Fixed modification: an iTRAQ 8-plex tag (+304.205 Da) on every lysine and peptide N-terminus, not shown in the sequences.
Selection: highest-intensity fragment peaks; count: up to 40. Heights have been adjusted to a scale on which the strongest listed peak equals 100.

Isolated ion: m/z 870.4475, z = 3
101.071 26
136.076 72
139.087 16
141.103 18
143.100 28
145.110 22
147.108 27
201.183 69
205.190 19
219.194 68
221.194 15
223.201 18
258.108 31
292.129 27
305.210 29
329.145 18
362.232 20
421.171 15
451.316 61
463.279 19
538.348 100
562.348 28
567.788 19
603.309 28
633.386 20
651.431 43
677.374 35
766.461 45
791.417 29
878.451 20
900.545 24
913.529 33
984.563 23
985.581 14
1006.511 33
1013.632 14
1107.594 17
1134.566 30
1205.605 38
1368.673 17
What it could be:
  GTVDNSQQAYQEAFDISK	near certain
Mass error: -0.9 ppm
Share of listed intensity explained: 65%
Bonds covered: 16 of 17
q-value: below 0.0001
Species: Acanthochromis polyacanthus
Residues the ladder does not order: Q11-E12
Marked peaks:
101.07,immonium Q
136.08,immonium Y
258.11,internal QE
292.13,internal YQ
305.21,intact tag
329.15,internal VDN
362.23,b1
421.17,internal YQE
451.32,y1
463.28,b2
538.35,y2
562.35,b3
651.43,y3
677.37,b4
766.46,y4
791.42,b5
878.45,b6
913.53,y5
984.56,y6
1006.51,b7
1134.57,b8
1205.61,b9
1368.67,b10

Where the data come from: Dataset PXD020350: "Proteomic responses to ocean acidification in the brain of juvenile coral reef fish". The material is from Acanthochromis polyacanthus. Recorded for this sample: material: whole brain; time: juvenile, 5 weeks old; extract: protein, tryptic peptides, SCX fractionated; mixed channels: control and elevated CO2 (short-term, long-term, inter-generational) for sensitive and tolerant parental phenotypes. The digesting enzyme was trypsin. The peptides were measured on Q Exactive HF.